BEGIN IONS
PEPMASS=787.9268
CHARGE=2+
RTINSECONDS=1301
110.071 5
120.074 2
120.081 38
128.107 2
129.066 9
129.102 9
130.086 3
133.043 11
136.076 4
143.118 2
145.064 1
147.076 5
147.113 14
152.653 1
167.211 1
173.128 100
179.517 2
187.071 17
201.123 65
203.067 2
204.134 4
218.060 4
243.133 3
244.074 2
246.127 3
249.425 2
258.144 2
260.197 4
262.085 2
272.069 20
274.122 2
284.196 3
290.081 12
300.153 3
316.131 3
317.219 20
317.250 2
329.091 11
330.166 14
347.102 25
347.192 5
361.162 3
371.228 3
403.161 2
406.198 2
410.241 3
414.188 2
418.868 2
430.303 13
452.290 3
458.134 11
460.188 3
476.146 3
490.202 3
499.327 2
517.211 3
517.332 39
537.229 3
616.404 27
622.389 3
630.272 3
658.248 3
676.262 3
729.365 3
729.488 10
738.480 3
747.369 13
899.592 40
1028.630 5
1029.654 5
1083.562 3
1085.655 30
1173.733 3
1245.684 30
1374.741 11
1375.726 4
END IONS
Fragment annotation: y1 (147.113); y2 (260.197); y3 (317.219); y4 (430.303); y5 (517.332); y6 (616.404); y7 (729.488); y9 (899.592); y10 (1028.630); y11 (1085.655); y12 (1245.684); y13 (1374.741); b2 (201.123); b3 (330.166); b4 (490.202); b6 (676.262); y1-18 (129.102); y1-17 (130.086); y5-18 (499.327); b6-18 (658.248); a2 (173.128); GE internal (187.071); C[+57.0215]G internal (218.060); LE internal (243.133); SLG internal (258.144); EC[+57.0215]-28 internal (262.085); EC[+57.0215]-18 internal (272.069); IGI internal (284.196); EC[+57.0215] internal (290.081); GEI internal (300.153); EC[+57.0215]G-18 internal (329.091); EC[+57.0215]G internal (347.102); SLGL internal (371.228); LEC[+57.0215] internal (403.161); LEC[+57.0215]G internal (460.188); EC[+57.0215]GE internal (476.146); imm(C(cam)) (133.043); y13 13C (1375.726)
Proposed peptide: SLEC[+57.0215]GEIGIVSLGLK [very high, 99%]
Mods: carbamidomethylation on C4; Chemical formula: C68H119N17O23S; Theoretical neutral mass: 1573.8385 Da; Precursor mass error: +0.3 ppm; Bond coverage: 12 of 14; From protein: Elongation factor 4 (lepA, O25122); Protein positions: 255-269

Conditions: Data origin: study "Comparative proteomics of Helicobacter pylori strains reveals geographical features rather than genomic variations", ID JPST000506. Sample details: organism: Helicobacter pylori. The digestion used trypsin.